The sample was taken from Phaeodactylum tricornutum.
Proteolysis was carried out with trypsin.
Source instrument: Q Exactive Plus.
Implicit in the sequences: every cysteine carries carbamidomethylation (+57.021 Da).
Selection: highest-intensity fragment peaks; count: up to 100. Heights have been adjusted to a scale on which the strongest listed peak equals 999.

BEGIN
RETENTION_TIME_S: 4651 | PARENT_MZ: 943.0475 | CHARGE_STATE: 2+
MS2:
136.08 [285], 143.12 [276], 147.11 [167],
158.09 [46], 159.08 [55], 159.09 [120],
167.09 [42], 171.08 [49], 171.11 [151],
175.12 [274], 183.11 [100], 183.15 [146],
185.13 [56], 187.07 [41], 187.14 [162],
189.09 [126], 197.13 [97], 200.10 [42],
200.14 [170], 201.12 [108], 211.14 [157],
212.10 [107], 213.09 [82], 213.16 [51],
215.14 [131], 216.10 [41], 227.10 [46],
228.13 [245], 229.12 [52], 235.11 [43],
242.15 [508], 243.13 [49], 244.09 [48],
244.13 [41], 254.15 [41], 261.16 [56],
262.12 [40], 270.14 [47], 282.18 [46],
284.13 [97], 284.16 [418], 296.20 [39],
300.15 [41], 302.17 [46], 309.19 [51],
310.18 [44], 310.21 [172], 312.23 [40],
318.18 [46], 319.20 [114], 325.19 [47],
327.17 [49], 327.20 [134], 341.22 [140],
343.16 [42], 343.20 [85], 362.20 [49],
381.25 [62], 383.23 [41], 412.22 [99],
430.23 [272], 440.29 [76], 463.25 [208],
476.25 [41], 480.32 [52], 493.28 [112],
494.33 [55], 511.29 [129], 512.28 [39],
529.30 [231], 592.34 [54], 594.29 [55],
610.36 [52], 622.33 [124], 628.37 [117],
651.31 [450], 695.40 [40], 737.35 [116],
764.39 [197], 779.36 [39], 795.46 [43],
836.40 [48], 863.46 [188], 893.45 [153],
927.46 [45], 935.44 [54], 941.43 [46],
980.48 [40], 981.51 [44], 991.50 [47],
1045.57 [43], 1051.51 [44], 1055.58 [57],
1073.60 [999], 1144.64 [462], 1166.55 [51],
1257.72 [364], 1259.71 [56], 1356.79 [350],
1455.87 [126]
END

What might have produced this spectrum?
1. STIQVVLAPIVIGMTTNK: near certain

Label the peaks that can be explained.
143.12: IG-CO internal; 147.11: y1; 171.08: b2-H2O; 171.11: IG internal; 183.15: PI-CO internal; 185.13: LA internal; 187.14: TI-CO internal; 189.09: b2; 197.13: TI-H2O internal; 200.14: QV-CO internal; 211.14: PI internal; 213.16: VL internal; 215.14: TI internal; 216.10: TN internal; 228.13: QV internal; 242.15: IQ internal; 244.13: y2-NH3; 261.16: y2; 282.18: LAP internal; 284.16: b3-H2O; 302.17: b3; 310.21: PIV internal; 312.23: VVL internal; 325.19: TIQ-H2O internal; 327.20: QVV internal; 341.22: IQV internal; 343.20: TIQ internal; 362.20: y3; 381.25: VLAP internal; 412.22: b4-H2O; 430.23: b4; 440.29: IQVV internal; 463.25: y4; 480.32: PIVIG internal; 511.29: b5-H2O; 529.30: b5; 594.29: y5; 610.36: b6-H2O; 628.37: b6; 651.31: y6; 764.39: y7; 795.46: b8-NH3; 863.46: y8; 1073.60: y10; 1144.64: y11; 1257.72: y12; 1356.79: y13; 1455.87: y14

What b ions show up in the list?
b2, b3, b4, b5 and b6.

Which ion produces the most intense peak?
The peak at m/z 1073.60 comes from y10, that is, the last 10 residues (PIVIGMTTNK), charge 1+.

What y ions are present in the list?
y1, y2, y3, y4, y5, y6, y7, y8, y10, y11, y12, y13 and y14.